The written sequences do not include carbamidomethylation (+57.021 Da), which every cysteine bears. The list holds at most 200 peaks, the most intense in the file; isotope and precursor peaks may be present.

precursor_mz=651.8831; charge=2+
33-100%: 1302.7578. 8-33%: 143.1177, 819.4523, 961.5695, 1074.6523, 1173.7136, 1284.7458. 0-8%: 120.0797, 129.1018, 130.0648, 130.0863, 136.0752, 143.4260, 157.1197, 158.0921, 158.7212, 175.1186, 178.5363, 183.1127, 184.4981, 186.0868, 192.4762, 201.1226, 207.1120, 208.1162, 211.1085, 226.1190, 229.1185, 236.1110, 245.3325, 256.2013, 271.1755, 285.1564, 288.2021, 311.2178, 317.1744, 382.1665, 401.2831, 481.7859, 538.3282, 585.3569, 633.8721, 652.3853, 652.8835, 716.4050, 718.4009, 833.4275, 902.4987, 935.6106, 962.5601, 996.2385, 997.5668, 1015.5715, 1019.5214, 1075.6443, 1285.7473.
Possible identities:
* EVLK[+14.0157]TMWLLR	0.90
PTMs: methylation on K4 | Elemental formula: C61H103N15O14S | Calculated monoisotopic mass: 1301.7530 Da | Intensity explained: 70% | Bond coverage: 9 of 9 | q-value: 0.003 | Protein match: Avidin (AVD, P02701) | Location: 115-124 | Precursor neutral mass: 1301.752 Da | Order not fixed by the main ion series: none
Marked peaks: 158.09 (y1-NH3), 175.12 (y1), 201.12 (a2), 211.11 (b2-H2O), 229.12 (b2), 271.18 (y2-NH3), 288.20 (y2), 401.28 (y3), 585.36 (b5), 716.41 (b6), 718.40 (y5), 819.45 (y6), 961.57 (y7), 997.57 (b8-H2O), 1015.57 (b8), 1074.65 (y8), 1173.71 (y9), 1302.76 (precursor)

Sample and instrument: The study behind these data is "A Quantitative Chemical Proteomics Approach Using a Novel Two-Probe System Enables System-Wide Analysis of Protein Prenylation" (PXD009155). Organisms in this study: Homo sapiens and Mus musculus. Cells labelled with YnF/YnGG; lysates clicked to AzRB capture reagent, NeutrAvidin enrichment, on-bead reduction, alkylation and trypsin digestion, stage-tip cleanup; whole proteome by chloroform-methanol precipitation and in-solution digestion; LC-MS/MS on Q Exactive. Proteins were proteolysed with trypsin. Instrument | Q Exactive.